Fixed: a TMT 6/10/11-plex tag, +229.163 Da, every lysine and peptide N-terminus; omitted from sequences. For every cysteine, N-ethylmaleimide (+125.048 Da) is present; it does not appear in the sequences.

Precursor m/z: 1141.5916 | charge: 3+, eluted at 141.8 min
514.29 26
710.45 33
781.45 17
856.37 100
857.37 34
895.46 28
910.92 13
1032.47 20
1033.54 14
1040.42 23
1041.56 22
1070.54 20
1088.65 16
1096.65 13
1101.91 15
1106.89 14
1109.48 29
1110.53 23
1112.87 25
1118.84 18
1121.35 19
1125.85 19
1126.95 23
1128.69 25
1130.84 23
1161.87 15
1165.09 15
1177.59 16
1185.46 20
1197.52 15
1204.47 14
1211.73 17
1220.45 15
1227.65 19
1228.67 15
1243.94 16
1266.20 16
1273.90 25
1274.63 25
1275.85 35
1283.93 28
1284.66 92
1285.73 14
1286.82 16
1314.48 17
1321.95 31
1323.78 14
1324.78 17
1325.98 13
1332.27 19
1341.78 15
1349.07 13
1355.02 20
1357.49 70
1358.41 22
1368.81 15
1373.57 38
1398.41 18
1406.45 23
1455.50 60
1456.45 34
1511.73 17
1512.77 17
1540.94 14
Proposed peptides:
  ICGLDPSSTLGIYFEVVNQHNAPVPQGGR (99%)
Modified residues: only the fixed ones; Molecular formula: C149[13C]4H237N40[15N]O46S; Precursor mass error: +7.0 ppm; Source protein: Protein transport protein Sec23B (Sec23b, Q9D662); Protein's organism: Mus musculus; Order not shown by the fragments: C2-G3, L4-D5, P6-S7, S8-I12, Y13-V16, N18-Q19, P23-V24, P25-R29
Peak annotations: y5 (514.29), y7 (710.45), y8 (781.45), b5 (856.37), b5 M+1 (857.37), y9 (895.46), y10 (1032.47), y10 M+1 (1033.54), b7 (1040.42), b8-18 (1109.48), b8-18 M+1 (1110.53), y12 (1274.63), b21^2 (1321.95), b10 or y25^2 (1341.78), b22^2 (1357.49), y13 (1373.57), y26^2 (1398.41), b24^2 (1455.50), b12 (1511.73), b12 M+1 (1512.77), y28^2 (1540.94)

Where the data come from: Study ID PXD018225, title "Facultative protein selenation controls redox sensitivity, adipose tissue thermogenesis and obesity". Biological source: Mus musculus. Proteins were digested with trypsin. Mass spectrometer: LTQ Orbitrap Velos. Fragmentation method: CID. Fragments were measured at unit resolution, so match them within 0.5 m/z.